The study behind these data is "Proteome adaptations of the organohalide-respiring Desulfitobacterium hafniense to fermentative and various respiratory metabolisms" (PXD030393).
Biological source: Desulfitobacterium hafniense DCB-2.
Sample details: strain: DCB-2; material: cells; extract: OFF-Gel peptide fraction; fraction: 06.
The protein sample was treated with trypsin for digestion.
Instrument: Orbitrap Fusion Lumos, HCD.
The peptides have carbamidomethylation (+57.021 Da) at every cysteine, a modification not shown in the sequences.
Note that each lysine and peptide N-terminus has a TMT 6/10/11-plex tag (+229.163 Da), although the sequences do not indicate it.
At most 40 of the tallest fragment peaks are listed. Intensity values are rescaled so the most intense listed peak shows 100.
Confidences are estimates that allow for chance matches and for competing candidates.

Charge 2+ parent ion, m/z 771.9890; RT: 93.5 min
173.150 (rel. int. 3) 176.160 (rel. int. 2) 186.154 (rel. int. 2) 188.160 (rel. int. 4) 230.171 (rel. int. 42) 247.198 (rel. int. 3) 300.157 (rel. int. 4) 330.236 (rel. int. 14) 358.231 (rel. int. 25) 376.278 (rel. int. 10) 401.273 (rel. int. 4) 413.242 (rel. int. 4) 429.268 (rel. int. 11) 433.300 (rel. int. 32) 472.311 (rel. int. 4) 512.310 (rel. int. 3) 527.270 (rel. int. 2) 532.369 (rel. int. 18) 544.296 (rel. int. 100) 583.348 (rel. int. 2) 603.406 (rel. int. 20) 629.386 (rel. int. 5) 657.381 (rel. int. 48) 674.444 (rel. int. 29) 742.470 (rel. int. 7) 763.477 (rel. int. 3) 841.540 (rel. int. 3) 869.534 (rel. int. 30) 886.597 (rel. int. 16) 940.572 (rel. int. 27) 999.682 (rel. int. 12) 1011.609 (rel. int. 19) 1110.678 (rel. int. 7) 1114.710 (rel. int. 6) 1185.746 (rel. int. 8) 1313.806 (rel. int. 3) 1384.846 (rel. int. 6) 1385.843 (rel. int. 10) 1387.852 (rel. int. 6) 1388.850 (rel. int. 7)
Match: QADIIVAAVGK (very high)
PTMs: only the fixed ones
Formula: C64[13C]8H125N15[15N]2O19
Calculated mass: 1541.9547 Da
Error: +5.7 ppm
Bond coverage: 9 of 10
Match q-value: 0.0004
Protein: Bifunctional protein FolD 2 (folD2, Q24UZ7)
Residues: 200-210
Precursor neutral mass: 1541.963 Da
Annotation: 376.278 [y1] | 433.300 [y2] | 532.369 [y3] | 603.406 [y4] | 674.444 [y5] | 886.597 [y7] | 999.682 [y8] | 1114.710 [y9] | 1185.746 [y10] | 358.231 [b1] | 429.268 [b2] | 544.296 [b3] | 657.381 [b4] | 869.534 [b6] | 940.572 [b7] | 1011.609 [b8] | 1110.678 [b9] | 527.270 [b3-NH3] | 330.236 [a1] | 401.273 [a2] | 629.386 [a4] | 841.540 [a6] | 763.477 [prec-NH3^2] | 300.157 [int. ADI] | 413.242 [int. ADII] | 230.171 [whole tag]